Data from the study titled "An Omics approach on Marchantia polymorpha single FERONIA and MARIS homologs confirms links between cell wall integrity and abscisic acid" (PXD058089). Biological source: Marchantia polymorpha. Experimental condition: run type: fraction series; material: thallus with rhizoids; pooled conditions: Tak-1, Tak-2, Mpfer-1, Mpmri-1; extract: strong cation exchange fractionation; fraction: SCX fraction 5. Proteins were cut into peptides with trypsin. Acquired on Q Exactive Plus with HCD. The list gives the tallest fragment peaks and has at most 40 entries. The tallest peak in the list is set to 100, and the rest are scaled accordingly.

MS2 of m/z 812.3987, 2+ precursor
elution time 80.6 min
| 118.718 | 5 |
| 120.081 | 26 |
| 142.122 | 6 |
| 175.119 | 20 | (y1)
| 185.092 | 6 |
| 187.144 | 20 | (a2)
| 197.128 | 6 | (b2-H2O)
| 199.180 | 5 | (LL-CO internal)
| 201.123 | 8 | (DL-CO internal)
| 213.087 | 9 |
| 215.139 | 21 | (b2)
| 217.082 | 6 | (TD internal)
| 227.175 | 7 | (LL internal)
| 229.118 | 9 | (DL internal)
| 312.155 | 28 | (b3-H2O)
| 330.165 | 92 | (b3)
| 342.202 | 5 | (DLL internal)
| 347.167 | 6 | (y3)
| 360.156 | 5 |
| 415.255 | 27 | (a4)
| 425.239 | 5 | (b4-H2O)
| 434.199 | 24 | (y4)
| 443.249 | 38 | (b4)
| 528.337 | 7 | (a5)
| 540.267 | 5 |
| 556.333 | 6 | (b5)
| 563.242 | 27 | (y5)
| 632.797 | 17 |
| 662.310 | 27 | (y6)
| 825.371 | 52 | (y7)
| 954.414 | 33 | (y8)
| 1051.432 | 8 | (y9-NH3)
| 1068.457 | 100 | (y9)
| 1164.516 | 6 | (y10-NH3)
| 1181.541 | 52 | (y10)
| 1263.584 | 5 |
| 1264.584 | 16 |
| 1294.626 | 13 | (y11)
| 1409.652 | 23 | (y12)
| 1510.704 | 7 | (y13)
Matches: {"ITDLLNEYVESGDR": "99%"}
Precursor error: +2.5 ppm
Cleavages seen: 12 of 13
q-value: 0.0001
Protein: MI domain-containing protein (AXG93_4343s1630, A0A176VVE9)
Taxon: Marchantia polymorpha
Order not fixed by the main ion series: G12-D13